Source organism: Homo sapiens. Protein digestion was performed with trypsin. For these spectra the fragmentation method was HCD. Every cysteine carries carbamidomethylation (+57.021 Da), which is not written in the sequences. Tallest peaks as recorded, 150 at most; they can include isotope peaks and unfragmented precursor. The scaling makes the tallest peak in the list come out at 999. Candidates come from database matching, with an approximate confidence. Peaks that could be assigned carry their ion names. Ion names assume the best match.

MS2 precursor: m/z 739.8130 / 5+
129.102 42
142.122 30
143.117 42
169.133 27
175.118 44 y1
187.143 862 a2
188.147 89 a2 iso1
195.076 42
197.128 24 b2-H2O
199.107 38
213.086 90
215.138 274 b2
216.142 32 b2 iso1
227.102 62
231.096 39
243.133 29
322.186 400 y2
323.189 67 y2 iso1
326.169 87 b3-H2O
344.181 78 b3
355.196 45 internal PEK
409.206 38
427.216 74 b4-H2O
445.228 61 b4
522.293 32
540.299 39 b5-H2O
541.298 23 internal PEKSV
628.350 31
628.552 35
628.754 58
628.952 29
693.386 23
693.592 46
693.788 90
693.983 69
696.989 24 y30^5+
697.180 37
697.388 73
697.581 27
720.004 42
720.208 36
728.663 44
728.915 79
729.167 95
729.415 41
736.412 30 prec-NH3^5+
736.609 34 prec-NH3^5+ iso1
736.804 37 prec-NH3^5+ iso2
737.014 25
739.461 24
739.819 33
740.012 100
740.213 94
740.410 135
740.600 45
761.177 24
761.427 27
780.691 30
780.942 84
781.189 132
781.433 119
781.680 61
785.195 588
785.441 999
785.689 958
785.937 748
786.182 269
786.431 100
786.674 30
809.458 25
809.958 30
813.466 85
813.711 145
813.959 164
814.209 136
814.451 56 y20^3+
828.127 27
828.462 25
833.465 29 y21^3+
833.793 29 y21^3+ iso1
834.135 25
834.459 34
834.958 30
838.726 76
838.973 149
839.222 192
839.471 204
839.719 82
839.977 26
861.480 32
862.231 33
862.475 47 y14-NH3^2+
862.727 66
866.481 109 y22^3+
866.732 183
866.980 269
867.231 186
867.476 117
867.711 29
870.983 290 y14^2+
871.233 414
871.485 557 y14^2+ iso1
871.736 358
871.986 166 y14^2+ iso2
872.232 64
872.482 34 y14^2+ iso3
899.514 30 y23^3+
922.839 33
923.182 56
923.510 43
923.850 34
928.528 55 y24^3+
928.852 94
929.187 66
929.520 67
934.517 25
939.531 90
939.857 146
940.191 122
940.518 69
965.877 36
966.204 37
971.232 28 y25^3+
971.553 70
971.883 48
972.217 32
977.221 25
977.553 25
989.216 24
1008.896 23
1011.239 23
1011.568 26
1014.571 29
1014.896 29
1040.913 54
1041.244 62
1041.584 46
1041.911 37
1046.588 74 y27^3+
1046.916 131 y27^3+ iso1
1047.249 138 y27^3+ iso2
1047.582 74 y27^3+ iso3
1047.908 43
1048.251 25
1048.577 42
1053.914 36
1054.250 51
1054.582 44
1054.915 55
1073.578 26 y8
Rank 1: TLETLPEKSVVGTSSLRRAAQLQRKFPHLEFR
Certainty: probable
Alternative assignments: none in contention
Modified residues: none
Molecular formula: C164H272N50O47
Calculated mass: 3694.0431 Da
Bond coverage: 14 of 31
Source protein: Porphobilinogen deaminase (HMBS, P08397)
Position in protein: 133-164
Measured neutral mass: 3694.029 Da
Order taken from the database: T1-L2, P6-E7, T13-R18, A19-R24, K25-E30